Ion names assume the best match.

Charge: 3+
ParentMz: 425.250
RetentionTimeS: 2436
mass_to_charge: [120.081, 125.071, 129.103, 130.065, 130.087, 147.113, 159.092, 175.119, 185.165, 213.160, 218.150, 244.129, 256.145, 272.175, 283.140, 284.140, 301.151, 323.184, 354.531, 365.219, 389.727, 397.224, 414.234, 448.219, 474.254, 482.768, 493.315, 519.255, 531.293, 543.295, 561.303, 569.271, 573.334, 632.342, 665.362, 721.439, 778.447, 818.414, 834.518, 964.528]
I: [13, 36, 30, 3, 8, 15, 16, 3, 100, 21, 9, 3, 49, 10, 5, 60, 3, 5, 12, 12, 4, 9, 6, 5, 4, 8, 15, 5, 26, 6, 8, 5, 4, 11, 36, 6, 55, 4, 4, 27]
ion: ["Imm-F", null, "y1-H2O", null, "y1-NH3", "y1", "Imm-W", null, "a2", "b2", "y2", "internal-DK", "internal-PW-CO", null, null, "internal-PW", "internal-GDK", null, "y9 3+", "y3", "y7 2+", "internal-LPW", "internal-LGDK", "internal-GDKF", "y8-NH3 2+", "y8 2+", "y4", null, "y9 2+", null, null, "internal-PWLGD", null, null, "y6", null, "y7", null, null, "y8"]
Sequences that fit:
1. VLPWLGDKFAK (prob. 99%)
Chemical formula: C63H96N14O14 | Calculated monoisotopic mass: 1272.7230 Da | Matched intensity: 83%

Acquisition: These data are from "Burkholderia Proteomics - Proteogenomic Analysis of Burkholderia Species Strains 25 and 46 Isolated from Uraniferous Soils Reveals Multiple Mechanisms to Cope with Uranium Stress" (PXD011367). Derived from Burkholderia sp. H5.7(2011). Sample conditions: strain: SRS-46; genome: SAMN08567954; material: cells; treatment: uranyl nitrate; dose: 1000 µM uranium; time: 1 day; medium: 4 M medium with 0.04% yeast extract. The protease used was trypsin. Instrument for these spectra: Q Exactive.